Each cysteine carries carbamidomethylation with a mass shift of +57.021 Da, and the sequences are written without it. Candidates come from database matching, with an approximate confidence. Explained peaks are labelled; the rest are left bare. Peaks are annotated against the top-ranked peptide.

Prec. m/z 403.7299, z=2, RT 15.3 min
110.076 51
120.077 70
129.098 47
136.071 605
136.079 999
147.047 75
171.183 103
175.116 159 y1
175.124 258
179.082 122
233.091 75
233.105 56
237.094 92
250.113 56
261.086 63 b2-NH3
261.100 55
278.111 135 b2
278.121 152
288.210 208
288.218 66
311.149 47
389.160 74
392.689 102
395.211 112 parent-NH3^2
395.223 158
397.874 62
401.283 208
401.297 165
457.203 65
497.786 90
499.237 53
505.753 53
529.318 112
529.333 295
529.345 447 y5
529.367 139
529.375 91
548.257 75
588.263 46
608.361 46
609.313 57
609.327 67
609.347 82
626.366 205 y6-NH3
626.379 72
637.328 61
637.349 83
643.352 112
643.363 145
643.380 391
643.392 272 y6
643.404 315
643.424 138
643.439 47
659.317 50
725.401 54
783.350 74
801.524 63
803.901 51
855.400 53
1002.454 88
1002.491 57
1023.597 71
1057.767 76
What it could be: {"YNALAVR": "65%", "YANLAVR": "10%"}
The order of two neighbouring residues is in doubt.
Observed mass: 805.445 Da

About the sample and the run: The sample is from Streptomyces globisporus. The protease here was trypsin. Source instrument: TripleTOF 5600.